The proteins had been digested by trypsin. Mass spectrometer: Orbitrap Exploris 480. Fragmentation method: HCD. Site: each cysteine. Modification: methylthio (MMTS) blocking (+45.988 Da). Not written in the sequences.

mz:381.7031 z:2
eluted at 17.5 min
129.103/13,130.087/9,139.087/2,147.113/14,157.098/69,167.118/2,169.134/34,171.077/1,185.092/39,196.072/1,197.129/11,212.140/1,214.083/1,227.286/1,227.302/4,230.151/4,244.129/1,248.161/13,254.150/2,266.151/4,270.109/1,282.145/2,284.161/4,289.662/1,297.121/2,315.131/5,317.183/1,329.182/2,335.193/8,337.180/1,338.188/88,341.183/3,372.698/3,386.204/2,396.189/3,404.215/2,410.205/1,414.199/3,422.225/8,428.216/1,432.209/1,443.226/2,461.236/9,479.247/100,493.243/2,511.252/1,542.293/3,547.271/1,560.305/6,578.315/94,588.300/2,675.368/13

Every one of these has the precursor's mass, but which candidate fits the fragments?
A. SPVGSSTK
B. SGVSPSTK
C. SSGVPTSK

Final answer: A, SPVGSSTK.

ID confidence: high
Interpreted peaks: y1-H2O 129.103, y1-NH3 130.087, y1 147.113, a2 157.098, internal PV-CO 169.134, b2 185.092, internal PV 197.129, y2-H2O 230.151, internal VGS 244.129, y2 248.161, internal PVG 254.150, b3-H2O 266.151, b3 284.161, y6²⁺ 289.662, y3-H2O 317.183, y7-H2O²⁺ 329.182, y3 335.193, y7²⁺ 338.188, b4 341.183, precursor-H2O²⁺ 372.698, y4-H2O 404.215, b5-H2O 410.205, y4 422.225, b5 428.216, y5-H2O 461.236, y5 479.247, y6-H2O 560.305, y6 578.315, y7 675.368